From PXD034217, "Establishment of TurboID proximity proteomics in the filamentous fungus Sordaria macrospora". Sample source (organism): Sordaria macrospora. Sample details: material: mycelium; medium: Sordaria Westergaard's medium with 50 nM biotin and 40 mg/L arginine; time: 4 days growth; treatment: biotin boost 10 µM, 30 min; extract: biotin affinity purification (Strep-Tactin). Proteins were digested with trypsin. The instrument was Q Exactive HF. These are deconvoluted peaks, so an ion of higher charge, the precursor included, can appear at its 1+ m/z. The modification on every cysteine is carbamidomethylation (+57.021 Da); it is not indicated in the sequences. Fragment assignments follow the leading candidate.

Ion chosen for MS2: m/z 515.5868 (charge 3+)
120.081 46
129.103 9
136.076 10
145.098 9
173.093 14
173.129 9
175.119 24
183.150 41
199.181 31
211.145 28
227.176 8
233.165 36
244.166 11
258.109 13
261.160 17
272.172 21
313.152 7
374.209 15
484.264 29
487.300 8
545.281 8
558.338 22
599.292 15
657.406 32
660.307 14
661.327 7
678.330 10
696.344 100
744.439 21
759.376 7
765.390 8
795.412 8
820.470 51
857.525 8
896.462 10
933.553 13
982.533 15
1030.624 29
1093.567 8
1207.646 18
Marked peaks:
120.081,imm(F)
175.119,y1
233.165,a2
258.109,int AAD
261.160,b2
484.264,y4
599.292,y5
678.330,y6-H2O
696.344,y6
795.412,y7
896.462,y8
Likeliest peptide: FLAADMTVPDTAHR
Assignment confidence: almost certain, 99%
Modified residues: none
Formula: C67H105N19O21S
Error: -4.4 ppm
Backbone bonds with an ion: 7 of 13
Observed mass: 1543.739 Da
Residues whose order the peaks leave open: F1-L2, A3-M6, T11-H13